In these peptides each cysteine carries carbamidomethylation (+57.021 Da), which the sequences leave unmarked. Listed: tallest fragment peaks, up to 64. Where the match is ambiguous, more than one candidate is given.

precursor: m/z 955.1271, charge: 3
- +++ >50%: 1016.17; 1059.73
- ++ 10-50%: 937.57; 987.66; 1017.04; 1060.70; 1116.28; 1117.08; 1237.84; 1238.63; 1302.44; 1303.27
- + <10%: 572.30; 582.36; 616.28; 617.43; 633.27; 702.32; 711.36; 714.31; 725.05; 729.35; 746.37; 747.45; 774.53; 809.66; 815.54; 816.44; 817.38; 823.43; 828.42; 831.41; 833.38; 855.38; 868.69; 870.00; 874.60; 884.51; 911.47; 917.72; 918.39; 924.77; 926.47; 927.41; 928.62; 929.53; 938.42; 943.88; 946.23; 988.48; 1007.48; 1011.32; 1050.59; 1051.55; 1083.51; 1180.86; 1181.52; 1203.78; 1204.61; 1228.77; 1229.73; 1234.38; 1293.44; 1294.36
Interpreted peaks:
774.53	y15++
874.60	y17++ +SI
1016.17	y20++ +GPE
1059.73	y21++ +S
1116.28	y22++ +I
1180.86	y23++ +E
1302.44	y25++ +EN
633.27	b5
746.37	b6 +I
833.38	b7 +S
987.66	y19++ or b9
1237.84	y24++ or b23++
1293.44	y25-H2O++ or y25-NH3++
747.45	b6 iso1
Best candidate: IFENEISGPESIVVDGDHIYTGTADGK (highly likely, 90%)
Modifications: none | Mass error: +1.2 ppm | Matched intensity: 53% | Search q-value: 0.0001 | Order not shown by the fragments: I1-F2, E3-N4, G8-E10, S11-I12, V13-K27

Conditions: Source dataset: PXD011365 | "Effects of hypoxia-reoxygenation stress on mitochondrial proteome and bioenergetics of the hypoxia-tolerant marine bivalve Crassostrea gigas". Taxon: Magallana gigas. The sample: material: gill mitochondria; extract: phosphoprotein-enriched mitochondrial proteins. Digest: trypsin. Fragments were measured at unit resolution, so match them within 0.5 m/z.